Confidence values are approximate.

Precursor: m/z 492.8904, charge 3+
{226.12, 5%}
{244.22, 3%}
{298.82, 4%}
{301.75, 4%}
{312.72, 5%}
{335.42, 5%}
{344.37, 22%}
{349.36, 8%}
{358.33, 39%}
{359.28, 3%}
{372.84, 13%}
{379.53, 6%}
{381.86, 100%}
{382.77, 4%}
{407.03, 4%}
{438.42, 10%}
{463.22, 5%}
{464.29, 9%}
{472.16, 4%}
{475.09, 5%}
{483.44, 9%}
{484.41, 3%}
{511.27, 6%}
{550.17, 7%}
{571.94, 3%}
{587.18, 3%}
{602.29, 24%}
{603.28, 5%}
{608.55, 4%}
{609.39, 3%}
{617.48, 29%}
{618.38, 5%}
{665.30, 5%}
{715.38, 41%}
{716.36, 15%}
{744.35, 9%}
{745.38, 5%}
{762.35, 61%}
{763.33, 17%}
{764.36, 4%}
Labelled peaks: y(3) = 463.22, y(4) = 550.17, y(5) = 665.30, y(6) = 762.35, y(6)^2+ = 381.86, y(7)^2+ = 438.42, y(10)^2+ = 617.48, b(2) = 244.22, b(5) = 602.29, b(5)^2+ = 301.75, b(6) = 715.38, b(6)^2+ = 358.33, b(8)^2+ = 464.29, b(10)^2+ = 571.94, y(6)-H2O = 744.35, y(6)-H2O^2+ = 372.84, b(2)-H2O = 226.12, b(6)-H2O^2+ = 349.36, b(5) isotope = 603.28, b(6) isotope = 716.36, y(6)-H2O isotope = 745.38, y(6) isotope = 763.33
Best candidate: DKPTC[+57.0215]LPDSQC[+57.0215]R
How sure: 99%
Chemical formula: C58H97N19O22S2
Calculated mass: 1475.6497 Da
Intensity explained: 80%
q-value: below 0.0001

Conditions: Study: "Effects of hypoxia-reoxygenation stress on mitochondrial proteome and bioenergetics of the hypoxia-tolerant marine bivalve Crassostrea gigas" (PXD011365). Species: Magallana gigas. Conditions of this sample: material: gill mitochondria; extract: phosphoprotein-enriched mitochondrial proteins. Protein cleavage by trypsin. The fragment scans are low resolution (about ±0.5 m/z).